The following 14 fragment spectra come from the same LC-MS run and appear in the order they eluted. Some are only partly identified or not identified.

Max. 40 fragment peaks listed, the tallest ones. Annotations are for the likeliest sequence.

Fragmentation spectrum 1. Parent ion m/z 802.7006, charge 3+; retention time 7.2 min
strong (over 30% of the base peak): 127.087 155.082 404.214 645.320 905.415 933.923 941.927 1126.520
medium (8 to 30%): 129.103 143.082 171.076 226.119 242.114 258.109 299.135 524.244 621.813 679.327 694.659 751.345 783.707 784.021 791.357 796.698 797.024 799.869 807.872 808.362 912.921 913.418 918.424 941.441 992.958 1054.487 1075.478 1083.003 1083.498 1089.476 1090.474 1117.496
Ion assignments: y20++ (912.921), b2 +GP (155.082), b3 +S (242.114), b4 +G (299.135), b6 +PQ (524.244), y1-H2O (129.103), y25-NH3++ (1117.496), a2 (127.087), p-NH3+++ (796.698), int PGA (226.119), y20++ isotope (913.418)
Assignment: GPSGPQGPGGPPGPKGNS(ph)GEPGAPGSK as its M+1 isotope
Posterior probability: 45%
Competing matches: GPSGPQGPGGPPGPKGNSGEPGAPGS(ph)K as its M+1 isotope [10%]
The doubt is over which residue is modified.
Measured neutral mass: 2405.080 Da (M+1 peak)

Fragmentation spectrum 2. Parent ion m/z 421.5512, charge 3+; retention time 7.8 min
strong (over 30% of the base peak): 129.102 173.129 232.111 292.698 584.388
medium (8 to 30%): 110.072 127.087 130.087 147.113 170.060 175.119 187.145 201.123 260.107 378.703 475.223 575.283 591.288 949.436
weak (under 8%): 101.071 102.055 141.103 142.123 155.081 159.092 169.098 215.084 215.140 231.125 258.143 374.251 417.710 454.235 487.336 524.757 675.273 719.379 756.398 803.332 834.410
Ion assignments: y1 +K (147.113), y4 +H(ox)YQ (591.288), y5 +K (719.379), y6 +D (834.410), y6++ (417.710), y7 +D (949.436), y7++ (475.223), y8++ +V (524.757), y9++ +T (575.283), b2 +IT (215.140), y1-H2O (129.102), y1-NH3 (130.087), y2-NH3 (258.143), a2 (187.145), Imm-Q (101.071), Imm-H (110.072)
Assignment: ITVDDKH(ox)YQK
Posterior probability: 65%
Measured neutral mass: 1261.632 Da

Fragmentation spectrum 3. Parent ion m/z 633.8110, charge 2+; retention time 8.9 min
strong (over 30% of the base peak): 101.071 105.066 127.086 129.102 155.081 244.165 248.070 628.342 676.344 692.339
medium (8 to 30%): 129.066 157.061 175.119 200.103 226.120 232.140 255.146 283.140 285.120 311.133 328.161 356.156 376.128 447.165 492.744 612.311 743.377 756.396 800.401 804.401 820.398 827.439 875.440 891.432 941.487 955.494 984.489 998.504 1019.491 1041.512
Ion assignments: y1 +R (175.119), y2 +G (232.140), y7 (743.377), y8 +G (800.401), y10 +PS (984.489), y10++ (492.744), y11 +G (1041.512), b2 +GP (155.081), b3 +A (226.120), b4 +G (283.140), b9 (692.339), a2 (127.086), a4 (255.146)
Assignment: GPAGPSGPAGK(carb)DGR
Posterior probability: 85%
Theoretical neutral mass: 1265.6113 Da; Backbone bonds with an ion: 8 of 13; Measured neutral mass: 1265.607 Da

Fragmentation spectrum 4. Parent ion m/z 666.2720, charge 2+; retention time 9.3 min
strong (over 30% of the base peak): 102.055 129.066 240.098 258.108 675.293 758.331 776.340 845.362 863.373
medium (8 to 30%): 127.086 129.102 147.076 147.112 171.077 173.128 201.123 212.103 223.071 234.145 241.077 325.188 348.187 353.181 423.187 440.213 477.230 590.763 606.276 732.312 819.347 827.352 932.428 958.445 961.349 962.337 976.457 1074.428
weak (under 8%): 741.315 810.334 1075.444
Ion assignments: y1 +K (147.112), y2 +S (234.145), y3 +N (348.187), y4 +E (477.230), y5 +E (606.276), y8 +STS(ph) (961.349), y9 +L (1074.428), b2 +EQ (258.108), y1-H2O (129.102), y6-H3PO4 (675.293), y7-H3PO4 (776.340), y8-H3PO4 (863.373), y9-H3PO4 (976.457), b2-H2O (240.098), b3-H2O (353.181), b4-H2O (440.213), a1 (102.055), int LS-CO (173.128), int LS (201.123)
Assignment: EQLSTS(ph)EENSK
Posterior probability: 85%
Competing matches: EQLST(ph)SEENSK [10%]
The doubt is over which residue is modified.
Theoretical neutral mass: 1330.5290 Da; Backbone bonds with an ion: 7 of 10; Measured neutral mass: 1330.529 Da

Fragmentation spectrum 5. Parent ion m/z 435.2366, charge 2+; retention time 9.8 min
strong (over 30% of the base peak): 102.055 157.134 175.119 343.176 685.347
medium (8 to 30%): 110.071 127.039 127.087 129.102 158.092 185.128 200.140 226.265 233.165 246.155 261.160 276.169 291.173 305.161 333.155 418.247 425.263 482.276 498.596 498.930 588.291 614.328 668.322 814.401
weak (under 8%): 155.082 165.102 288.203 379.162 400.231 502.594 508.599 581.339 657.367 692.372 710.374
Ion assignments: y1 +R (175.119), y2 +I (288.203), y3 +H (425.263), y4 +M(diox) (588.291), y5 +P (685.347), y5++ (343.176), b2 +AL (185.128), y1-NH3 (158.092), y5-NH3 (668.322), a2 (157.134), Imm-H (110.071)
Assignment: ALPM(diox)HIR
Posterior probability: 90%
Theoretical neutral mass: 868.4589 Da; Backbone bonds with an ion: 5 of 6; Measured neutral mass: 868.459 Da

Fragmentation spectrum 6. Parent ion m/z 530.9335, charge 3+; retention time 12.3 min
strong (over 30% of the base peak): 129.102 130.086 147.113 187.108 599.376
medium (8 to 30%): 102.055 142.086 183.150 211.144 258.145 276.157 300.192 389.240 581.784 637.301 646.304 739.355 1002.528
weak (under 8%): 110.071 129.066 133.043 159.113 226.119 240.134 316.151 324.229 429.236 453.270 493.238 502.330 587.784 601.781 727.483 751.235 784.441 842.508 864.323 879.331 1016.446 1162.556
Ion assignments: y1 +K (147.113), y2 +E (276.157), y3 +L (389.240), y5 +PL (599.376), y8 +C(cam)DK (1002.528), y9 +C(cam) (1162.556), y9++ (581.784), y10++ +E (646.304), y11++ +K(cm) (739.355), y11+++ (493.238), b2 +LK(cm) (300.192), b3 +E (429.236), b6 +C(cam)C(cam)D (864.323), b9++ +KPL (601.781), y1-H2O (129.102), y1-NH3 (130.086), y2-H2O (258.145), y10-H2O++ (637.301), b2-NH3++ (142.086), int PL-CO (183.150), int PL (211.144), int K(cm)E (316.151), int PLL (324.229), int PLLE (453.270), Imm-E (102.055), Imm-C(cam) (133.043)
Assignment: LK(cm)EC(cam)C(cam)DKPLLEK
Posterior probability: 75%
Measured neutral mass: 1589.779 Da

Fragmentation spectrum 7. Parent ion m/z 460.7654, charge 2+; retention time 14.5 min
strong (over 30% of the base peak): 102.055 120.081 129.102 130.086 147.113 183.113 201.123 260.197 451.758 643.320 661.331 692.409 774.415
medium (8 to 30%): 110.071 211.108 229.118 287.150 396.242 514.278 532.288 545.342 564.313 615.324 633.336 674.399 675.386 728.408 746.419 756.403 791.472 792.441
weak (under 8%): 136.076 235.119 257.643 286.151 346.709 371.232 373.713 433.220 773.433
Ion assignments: y1 +K (147.113), y2 +L (260.197), y4 +RE (545.342), y5 +F (692.409), y5++ (346.709), y6 +V (791.472), y6++ (396.242), b2 +EV (229.118), b4 +FR (532.288), b5 +E (661.331), b6 +L (774.415), y1-H2O (129.102), y1-NH3 (130.086), y3-H2O (371.232), y5-H2O (674.399), y5-NH3 (675.386), b2-H2O (211.108), b4-H2O (514.278), b4-H2O++ (257.643), b5-H2O (643.320), b6-H2O (756.403), a1 (102.055), a2 (201.123), a5 (633.336), a6 (746.419), p-H2O++ (451.758), int RE (286.151), int FRE (433.220), Imm-F (120.081)
Assignment: EVFRELK
Posterior probability: 99%
Theoretical neutral mass: 919.5127 Da; Backbone bonds with an ion: 6 of 6; Measured neutral mass: 919.516 Da; Termini: one end was not made by the enzyme

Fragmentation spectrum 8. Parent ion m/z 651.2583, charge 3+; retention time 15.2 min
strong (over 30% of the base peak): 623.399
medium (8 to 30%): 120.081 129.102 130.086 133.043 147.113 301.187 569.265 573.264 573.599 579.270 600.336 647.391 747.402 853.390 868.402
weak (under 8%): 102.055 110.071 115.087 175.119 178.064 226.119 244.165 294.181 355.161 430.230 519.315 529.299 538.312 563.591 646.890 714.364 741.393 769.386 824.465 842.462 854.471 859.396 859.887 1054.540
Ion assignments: y1 +K (147.113), y2 +P (244.165), y3 +G (301.187), y4 +E (430.230), y5 +V (529.299), y6 +A (600.336), y7 +F (747.402), y1-H2O (129.102), y1-NH3 (130.086), a1 (133.043), Imm-E (102.055), Imm-F (120.081)
Assignment: C(cam)C(cam)AADDKEAC(cam)FAVEGPK and an aluminium ion in place of three protons (+23.958 Da), position not fixed by the fragments
Posterior probability: 40%
Measured neutral mass: 1950.753 Da

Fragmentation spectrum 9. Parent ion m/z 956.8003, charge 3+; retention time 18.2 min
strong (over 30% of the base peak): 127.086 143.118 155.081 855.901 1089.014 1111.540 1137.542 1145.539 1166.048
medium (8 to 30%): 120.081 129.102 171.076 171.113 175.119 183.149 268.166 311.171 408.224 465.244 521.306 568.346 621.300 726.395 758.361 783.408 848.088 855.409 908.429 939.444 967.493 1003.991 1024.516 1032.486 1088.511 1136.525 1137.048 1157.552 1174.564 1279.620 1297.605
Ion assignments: nothing assigned
Assignment: unidentified
Measured neutral mass: 2867.379 Da

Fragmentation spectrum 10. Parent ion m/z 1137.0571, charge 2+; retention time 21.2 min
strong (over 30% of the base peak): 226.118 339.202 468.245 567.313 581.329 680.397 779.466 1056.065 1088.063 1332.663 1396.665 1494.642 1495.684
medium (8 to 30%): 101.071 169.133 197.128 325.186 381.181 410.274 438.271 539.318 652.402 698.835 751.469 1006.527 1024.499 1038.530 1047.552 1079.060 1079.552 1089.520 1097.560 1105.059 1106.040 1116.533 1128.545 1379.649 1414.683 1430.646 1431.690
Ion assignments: y3 +SM(ox)K (381.181), y12 (1494.642), b2 +VP (197.128), b3 +Q (325.186), b4 +L (438.271), b5 +E (567.313), b6 +I (680.397), b7 +V (779.466), y12-H3PO4 (1396.665), y12-CH4SO (1430.646), y12-H3PO4++ (698.835), y18-H3PO4++ (1038.530), a2 (169.133), a4 (410.274), a5 (539.318), a6 (652.402), a7 (751.469), p-H3PO4++ (1088.063), p-CH4SO++ (1105.059), p-NH3++ (1128.545), int PQ (226.118), int PQL (339.202), int PQLE (468.245), int PQLEI (581.329), Imm-Q (101.071)
Assignment: VPQLEIVPNS(ph)AEERLHSM(ox)K
Posterior probability: 80%
Competing matches: VPQLEIVPNSAEERLHS(ph)M(ox)K [10%]
The doubt is over which residue is modified.
Measured neutral mass: 2272.100 Da

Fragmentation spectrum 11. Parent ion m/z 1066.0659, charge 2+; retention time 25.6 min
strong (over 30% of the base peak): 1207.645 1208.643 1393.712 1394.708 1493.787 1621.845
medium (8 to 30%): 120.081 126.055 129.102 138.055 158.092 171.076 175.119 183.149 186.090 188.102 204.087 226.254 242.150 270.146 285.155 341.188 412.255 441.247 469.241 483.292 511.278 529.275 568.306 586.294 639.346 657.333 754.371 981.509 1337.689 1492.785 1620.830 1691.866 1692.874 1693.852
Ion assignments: y1 +R (175.119), y5 (529.275), y6 +G (586.294), y7 +A (657.333), y13 (1207.645), y15 +GE (1393.712), y16 +V (1492.785), y18 +GA (1620.830), y19 +A (1691.866), b4 (341.188), b6 +VA (511.278), b7 +G (568.306), b8 +A (639.346), y1-NH3 (158.092), a6 (483.292), int GIA (242.150), int P(ox)GV (270.146), int GVAG (285.155), int P(ox)GVAGA (469.241), y13 isotope (1208.643)
Assignment: GLP(ox)GVAGAVGEP(ox)GPLGIAGP(ox)P(ox)GAR
Posterior probability: 35%
Measured neutral mass: 2130.117 Da

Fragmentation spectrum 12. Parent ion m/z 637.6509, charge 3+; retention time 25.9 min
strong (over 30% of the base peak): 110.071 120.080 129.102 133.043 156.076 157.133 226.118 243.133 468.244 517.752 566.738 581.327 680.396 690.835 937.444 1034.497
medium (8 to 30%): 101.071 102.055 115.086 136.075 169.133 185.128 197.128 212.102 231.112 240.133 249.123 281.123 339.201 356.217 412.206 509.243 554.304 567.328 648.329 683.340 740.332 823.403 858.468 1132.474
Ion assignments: y1 +H (156.076), y4 +ERL (554.304), y5 +E (683.340), y9 (1132.474), y9++ (566.738), b2 +VP (197.128), b6 (680.396), y7-H3PO4 (823.403), y7-H3PO4++ (412.206), y8-H3PO4 (937.444), y9-H3PO4 (1034.497), y9-H3PO4++ (517.752), a2 (169.133), int PQL (339.201), int LEI (356.217), int PQLE (468.244), int PQLEI (581.327), Imm-Q (101.071), Imm-E (102.055), Imm-H (110.071)
Assignment: VPQLEIVPNS(ph)AEERLH
Posterior probability: 99%
Theoretical neutral mass: 1909.9299 Da; Backbone bonds with an ion: 6 of 15; Measured neutral mass: 1909.931 Da; Termini: one end was not made by the enzyme

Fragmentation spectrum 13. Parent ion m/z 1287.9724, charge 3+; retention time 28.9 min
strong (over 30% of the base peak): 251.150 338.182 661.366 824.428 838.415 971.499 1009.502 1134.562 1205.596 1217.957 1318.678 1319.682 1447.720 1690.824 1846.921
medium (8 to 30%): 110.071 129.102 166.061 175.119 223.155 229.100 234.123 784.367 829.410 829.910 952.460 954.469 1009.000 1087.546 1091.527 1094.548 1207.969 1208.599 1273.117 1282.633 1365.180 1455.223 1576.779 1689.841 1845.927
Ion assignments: y1 +R (175.119), y5 (661.366), y6 +Y (824.428), y7 +F (971.499), y8 +Y (1134.562), y9 +A (1205.596), y10 +L (1318.678), y11 +E (1447.720), y15 (1845.927), b2 +LH (251.150), b3 +S (338.182), b6 +MK(cm)E (784.367), b8 +GI (954.469), b9 +H (1091.527), b14++ (838.415), b16++ +PM (952.460), b17++ +I (1009.000), b14-H2O++ (829.410), a2 (223.155), int PM (229.100), Imm-H (110.071), b14-H2O++ isotope (829.910), b17++ isotope (1009.502), y10 isotope (1319.682), y15 isotope (1846.921)
Assignment: LHSMK(cm)EGIHAQQKEPMIGVNQELAYFYPELFR
Posterior probability: 70%
Measured neutral mass: 3860.895 Da

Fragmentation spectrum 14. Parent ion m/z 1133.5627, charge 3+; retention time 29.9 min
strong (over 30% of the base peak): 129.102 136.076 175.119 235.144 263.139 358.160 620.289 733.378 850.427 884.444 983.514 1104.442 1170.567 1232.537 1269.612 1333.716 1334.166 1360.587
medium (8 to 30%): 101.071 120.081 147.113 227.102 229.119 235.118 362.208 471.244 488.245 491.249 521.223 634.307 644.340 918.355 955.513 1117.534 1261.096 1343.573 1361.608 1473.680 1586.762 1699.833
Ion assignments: y1 +K (147.113), y8 (918.355), y9 +W (1104.442), y10 +K (1232.537), y11 +Q (1360.587), y12 +L (1473.680), y13 +L (1586.762), y20++ (1170.567), y22++ +PT (1269.612), b2 +VY (263.139), b3 +V (362.208), b4 +E (491.249), b5 +E (620.289), b6 +L (733.378), b15 (1699.833), b15++ (850.427), y1-H2O (129.102), y11-NH3 (1343.573), y22-NH3++ (1261.096), a2 (235.144), int PE (227.102), int VE (229.119), int VEE (358.160), int VEEL (471.244), int YVEE (521.223), Imm-Q (101.071), Imm-Y (136.076)
Assignment: VYVEELKPTPEGDLEILLQKWEN(-nh3)GEC(cam)AQK
Posterior probability: 45%
Competing matches: VYVEELKPTPEGDLEILLQKWENGEC(cam)AQ(-nh3)K [25%]
The doubt is over which residue is modified.
Measured neutral mass: 3397.666 Da

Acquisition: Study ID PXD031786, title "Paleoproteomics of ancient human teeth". The biological source of the sample is Homo sapiens. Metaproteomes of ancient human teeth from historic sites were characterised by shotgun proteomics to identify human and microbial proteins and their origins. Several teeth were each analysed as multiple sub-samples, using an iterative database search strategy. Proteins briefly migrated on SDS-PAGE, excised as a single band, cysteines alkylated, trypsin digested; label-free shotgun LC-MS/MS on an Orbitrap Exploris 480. Recorded for this sample: material: ancient tooth. Digestion: trypsin. MS/MS acquired on Orbitrap Exploris 480.